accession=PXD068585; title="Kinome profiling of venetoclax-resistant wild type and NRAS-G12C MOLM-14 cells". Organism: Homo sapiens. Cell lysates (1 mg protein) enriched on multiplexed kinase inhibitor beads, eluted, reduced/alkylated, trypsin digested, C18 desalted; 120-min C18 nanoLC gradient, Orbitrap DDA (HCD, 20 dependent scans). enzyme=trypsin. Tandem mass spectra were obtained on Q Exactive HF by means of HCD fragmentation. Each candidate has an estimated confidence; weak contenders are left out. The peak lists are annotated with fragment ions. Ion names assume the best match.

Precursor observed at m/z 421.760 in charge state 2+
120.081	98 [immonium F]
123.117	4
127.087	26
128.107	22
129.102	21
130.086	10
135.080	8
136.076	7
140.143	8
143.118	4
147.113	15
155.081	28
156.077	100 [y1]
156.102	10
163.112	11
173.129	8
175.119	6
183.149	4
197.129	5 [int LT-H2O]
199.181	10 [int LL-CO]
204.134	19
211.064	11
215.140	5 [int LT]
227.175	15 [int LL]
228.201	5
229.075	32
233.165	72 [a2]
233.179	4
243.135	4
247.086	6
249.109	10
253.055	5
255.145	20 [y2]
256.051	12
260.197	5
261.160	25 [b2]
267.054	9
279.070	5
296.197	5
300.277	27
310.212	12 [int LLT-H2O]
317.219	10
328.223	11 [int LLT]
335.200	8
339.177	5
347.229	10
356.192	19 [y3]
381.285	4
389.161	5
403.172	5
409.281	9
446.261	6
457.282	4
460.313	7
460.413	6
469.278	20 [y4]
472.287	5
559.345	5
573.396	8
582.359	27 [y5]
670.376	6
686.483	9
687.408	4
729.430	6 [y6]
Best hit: LFLLTVH [confident]
Chemical formula: C42H67N9O9
Intensity explained: 49%
Bond coverage: 6 of 6
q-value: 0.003
Species: Homo sapiens
Peptide ends: one end was not made by the enzyme
Order taken from the database: none